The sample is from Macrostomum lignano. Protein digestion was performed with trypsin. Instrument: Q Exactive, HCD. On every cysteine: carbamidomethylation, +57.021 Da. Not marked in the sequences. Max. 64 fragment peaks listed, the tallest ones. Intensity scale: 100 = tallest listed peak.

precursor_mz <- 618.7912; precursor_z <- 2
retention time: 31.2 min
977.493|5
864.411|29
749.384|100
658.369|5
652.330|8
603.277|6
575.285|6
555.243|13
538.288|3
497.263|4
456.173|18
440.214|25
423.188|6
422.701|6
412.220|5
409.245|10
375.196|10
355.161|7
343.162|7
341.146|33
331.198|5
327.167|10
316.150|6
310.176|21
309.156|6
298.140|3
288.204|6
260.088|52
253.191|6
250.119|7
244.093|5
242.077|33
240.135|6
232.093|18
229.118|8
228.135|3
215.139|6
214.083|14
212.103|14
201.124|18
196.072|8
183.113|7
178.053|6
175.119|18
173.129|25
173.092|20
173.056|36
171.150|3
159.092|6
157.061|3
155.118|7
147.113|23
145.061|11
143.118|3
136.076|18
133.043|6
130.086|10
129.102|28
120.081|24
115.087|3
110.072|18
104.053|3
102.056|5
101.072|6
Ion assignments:
* 147.113 = y_1 +K
* 310.176 = y_2 +Y
* 409.245 = y_3 +V
* 538.288 = y_4 +E
* 652.330 = y_5 +N
* 749.384 = y_6 +P
* 375.196 = y_6^2
* 864.411 = y_7 +D
* 977.493 = y_8 +L
* 173.056 = b_2 +DG
* 260.088 = b_3 +S
* 129.102 = y_1-H2O
* 130.086 = y_1-NH3
* 242.077 = b_3-H2O
* 355.161 = b_4-H2O
* 145.061 = a_2
* 232.093 = a_3
* 173.129 = internal SL-CO
* 183.113 = internal SL-H2O
* 201.124 = internal SL
* 212.103 = internal PN
* 229.118 = internal LD
* 244.093 = internal NE
* 298.140 = internal SLD-H2O
* 316.150 = internal SLD
* 341.146 = internal PNE
* 343.162 = internal NEV
* 440.214 = internal LDPN
* 456.173 = internal DPNE
* 603.277 = internal PNEVY
* 102.056 = imm E
* 136.076 = imm Y
Peptide: DGSLDPNEVYK, 0.99
Modifications: none
Formula: C53H81N13O21
Theoretical neutral mass: 1235.5670 Da
Precursor error: +0.7 ppm
Explained intensity: 71%
Neutral mass: 1235.568 Da
Order not fixed by the main ion series: D1-G2